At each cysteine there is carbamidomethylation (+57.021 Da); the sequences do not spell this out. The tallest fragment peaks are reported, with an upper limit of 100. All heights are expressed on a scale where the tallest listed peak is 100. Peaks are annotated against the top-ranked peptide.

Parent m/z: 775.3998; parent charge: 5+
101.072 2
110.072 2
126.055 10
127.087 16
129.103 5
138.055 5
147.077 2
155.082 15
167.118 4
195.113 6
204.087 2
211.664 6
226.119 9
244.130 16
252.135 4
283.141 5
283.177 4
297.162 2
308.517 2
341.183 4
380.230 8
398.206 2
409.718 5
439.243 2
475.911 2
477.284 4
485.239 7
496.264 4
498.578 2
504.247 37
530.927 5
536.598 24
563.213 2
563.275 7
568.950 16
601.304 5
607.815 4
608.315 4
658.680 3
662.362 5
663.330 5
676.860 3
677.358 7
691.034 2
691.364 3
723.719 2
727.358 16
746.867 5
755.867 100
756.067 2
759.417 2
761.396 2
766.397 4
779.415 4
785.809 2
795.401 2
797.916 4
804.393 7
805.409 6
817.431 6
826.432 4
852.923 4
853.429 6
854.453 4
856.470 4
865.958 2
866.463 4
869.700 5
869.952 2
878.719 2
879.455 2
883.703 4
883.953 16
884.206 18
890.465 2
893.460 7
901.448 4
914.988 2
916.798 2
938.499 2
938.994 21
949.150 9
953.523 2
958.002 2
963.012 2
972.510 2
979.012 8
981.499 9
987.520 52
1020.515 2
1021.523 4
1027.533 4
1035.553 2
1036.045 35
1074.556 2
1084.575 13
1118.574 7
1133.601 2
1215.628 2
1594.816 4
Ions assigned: y1 +Q at 147.077 | y2 +P at 244.130 | y3 +P at 341.183 | y4 +G at 398.206 | y7 +RPQ at 779.415 | y9 +GG at 893.460 | y10 +Q at 1021.523 | y11 +P at 1118.574 | y12 +P at 1215.628 | y12^2 at 608.315 | y16 at 1594.816 | y16^2 at 797.916 | y18^2 +GK at 890.465 | y19^2 +P at 938.994 | y20^2 +P at 987.520 | y20^3 at 658.680 | y21^2 +P at 1036.045 | y21^3 at 691.034 | y22^2 +P at 1084.575 | b4 at 439.243 | b5 +G at 496.264 | b6^2 +P at 297.162 | b8^2 +PQ at 409.718 | b13^2 at 663.330 | b14^2 +Q at 727.358 | b14^3 at 485.239 | b15^2 +G at 755.867 | b15^3 at 504.247 | b16^2 +P at 804.393 | b16^3 at 536.598 | b17^2 +P at 852.923 | b17^3 at 568.950 | b18^2 +P at 901.448 | b18^3 at 601.304 | y2-H2O at 226.119 | y20-NH3^2 at 979.012 | y21-NH3^2 at 1027.533 | b15-H2O^2 at 746.867 | int. GP-CO at 127.087 | int. GP at 155.082 | int. PP-CO at 167.118 | int. PP at 195.113 | int. GPP at 252.135 | int. PQG at 283.141 | int. PGK at 283.177 | int. PPGK at 380.230 | int. PPPGK at 477.284 | Q immonium at 101.072 | H immonium at 110.072 | y21^3 iso1 at 691.364 | b17^2 iso1 at 853.429
Matches:
  GRPQGPPQQGGHQQGPPPPPPGKPQGPPPQGGRPQGPPQ picked at isotope +1	90%
Modified residues: none
Formula: C169H259N57O49
Calculated monoisotopic mass: 3870.9527 Da
Matched intensity: 73%
Protein's organism: Homo sapiens

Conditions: The sample was taken from Homo sapiens. Sample details: material: stimulated saliva; extract: LysC and trypsin digest; method: nano-LC C18 reversed phase, Q Exactive HF, top12 DDA HCD. The fragments were produced by HCD.